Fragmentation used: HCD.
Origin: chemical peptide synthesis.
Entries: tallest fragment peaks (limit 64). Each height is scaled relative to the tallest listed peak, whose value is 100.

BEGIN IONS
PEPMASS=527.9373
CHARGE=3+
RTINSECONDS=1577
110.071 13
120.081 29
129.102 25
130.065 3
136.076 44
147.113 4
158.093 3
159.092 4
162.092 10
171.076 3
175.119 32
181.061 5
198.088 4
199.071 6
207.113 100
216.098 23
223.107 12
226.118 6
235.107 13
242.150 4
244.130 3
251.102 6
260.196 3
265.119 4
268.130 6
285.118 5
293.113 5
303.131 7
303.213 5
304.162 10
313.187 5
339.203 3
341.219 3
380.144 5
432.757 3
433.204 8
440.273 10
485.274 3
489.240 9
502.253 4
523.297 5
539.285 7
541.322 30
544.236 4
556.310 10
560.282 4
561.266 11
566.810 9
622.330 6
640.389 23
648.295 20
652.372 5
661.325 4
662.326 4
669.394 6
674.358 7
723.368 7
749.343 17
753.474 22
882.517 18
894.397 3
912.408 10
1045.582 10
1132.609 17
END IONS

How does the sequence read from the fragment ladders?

A precursor at m/z 527.9373 with charge 3+ means a neutral mass of 1580.790 Da.

y series from the C-terminal end, starting value H2O + H+ (19.018):
y1 175.119: +156.101 = R
y2 303.213: +128.094 = K
y3 440.273: +137.060 = H
y4 541.322: +101.049 = T
y5 640.389: +99.067 = V
y6 753.474: +113.085 = L/I
y7 882.517: +129.043 = E
y8 1045.582: +163.065 = Y
y9 1132.609: +87.027 = S
Between the last y ion and the whole peptide (MH+): 449.19 = an unassigned stretch

These singly charged ions give only part of the sequence: [449.19 Da]SYELVTHKR. L = Leu or Ile.

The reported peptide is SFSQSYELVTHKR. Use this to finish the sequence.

449.19: SFSQ, 449.191 by calculation
The peptide's calculated mass is 1580.795 Da.

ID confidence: 99%
Fragment assignments:
Imm-H	110.07
Imm-F	120.08
Imm-Y	136.08
y1-NH3	158.09
y1	175.12
SQ-H2O internal	198.09
a2	207.11
SQ internal	216.10
SY-CO internal	223.11
b2	235.11
SY internal	251.10
YE-CO internal	265.12
SQS-H2O internal	285.12
YE internal	293.11
SQS internal	303.13
y2	303.21
SYE internal	380.14
y7-H2O(2+)	432.76
y3	440.27
y8(2+)	523.30
y4	541.32
y9(2+)	566.81
y10-NH3(2+)	622.33
y5	640.39
y11(2+)	674.36
y6	753.47
y7	882.52
y8	1045.58
y9	1132.61